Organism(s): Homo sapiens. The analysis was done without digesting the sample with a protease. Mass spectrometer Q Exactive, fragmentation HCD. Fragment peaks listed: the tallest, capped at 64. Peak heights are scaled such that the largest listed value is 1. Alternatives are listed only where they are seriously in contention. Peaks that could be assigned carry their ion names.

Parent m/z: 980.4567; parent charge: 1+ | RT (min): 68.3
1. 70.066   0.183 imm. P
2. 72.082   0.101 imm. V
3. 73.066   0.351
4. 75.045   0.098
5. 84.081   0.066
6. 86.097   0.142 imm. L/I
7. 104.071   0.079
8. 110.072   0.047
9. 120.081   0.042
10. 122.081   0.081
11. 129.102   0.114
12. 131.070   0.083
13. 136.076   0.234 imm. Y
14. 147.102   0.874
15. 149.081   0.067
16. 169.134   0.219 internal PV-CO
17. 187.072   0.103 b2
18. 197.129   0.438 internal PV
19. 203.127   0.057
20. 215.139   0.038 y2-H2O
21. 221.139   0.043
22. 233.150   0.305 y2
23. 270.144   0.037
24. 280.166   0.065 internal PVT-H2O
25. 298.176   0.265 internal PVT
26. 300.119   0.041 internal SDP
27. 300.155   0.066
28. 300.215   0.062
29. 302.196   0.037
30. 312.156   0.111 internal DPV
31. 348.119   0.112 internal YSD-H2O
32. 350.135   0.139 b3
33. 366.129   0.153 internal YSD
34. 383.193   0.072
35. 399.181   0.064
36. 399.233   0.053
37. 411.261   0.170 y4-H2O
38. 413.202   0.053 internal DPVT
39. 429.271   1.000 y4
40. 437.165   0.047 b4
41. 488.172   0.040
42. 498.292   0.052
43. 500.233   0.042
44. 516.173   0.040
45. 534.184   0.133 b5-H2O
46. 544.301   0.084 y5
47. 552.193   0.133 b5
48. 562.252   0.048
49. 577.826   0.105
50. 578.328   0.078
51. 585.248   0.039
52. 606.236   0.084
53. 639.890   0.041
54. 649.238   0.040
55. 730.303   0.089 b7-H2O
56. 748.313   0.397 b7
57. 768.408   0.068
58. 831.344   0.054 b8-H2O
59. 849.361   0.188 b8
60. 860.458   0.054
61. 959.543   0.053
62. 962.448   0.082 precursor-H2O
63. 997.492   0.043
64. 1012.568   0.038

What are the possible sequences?
1. GEYSDPVTL - confident, 99%

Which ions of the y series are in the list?
y2, y4 and y5.

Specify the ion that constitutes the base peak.
mz=429.271; ion=y4; description=the last 4 residues (PVTL), charge 1+

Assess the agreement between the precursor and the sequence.
Expected m/z 980.4571; deviation -0.4 ppm.

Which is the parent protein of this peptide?
FSD1-like protein (FSD1L, Q9BXM9), residues 287 to 295.